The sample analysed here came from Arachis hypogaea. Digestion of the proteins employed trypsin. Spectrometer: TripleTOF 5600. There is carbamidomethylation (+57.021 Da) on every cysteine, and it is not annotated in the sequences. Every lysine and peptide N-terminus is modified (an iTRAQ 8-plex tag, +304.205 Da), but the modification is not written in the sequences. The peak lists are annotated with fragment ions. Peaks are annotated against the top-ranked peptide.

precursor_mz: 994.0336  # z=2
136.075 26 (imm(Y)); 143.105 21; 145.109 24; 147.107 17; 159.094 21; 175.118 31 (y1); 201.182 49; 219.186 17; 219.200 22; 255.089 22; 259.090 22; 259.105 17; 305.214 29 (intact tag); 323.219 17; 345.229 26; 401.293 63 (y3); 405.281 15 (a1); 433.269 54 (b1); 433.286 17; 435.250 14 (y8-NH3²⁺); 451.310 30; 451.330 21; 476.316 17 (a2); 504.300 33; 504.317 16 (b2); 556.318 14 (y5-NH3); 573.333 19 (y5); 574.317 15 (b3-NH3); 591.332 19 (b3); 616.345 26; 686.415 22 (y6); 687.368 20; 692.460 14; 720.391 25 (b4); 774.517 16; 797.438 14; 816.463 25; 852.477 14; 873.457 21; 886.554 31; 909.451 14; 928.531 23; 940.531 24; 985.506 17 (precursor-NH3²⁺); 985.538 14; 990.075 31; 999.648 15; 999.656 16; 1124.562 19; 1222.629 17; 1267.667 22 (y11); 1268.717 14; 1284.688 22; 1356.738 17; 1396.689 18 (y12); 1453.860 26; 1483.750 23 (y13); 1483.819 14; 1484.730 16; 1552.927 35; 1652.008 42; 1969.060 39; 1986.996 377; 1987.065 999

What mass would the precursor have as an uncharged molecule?
First m/z − 1.00728, then × 2: 1986.053 Da.

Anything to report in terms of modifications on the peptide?
No modifications to list.

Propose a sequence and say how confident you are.
QASESMYTVLGDIIR
Confidence: 0.99

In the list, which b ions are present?
b1, b2, b3 and b4.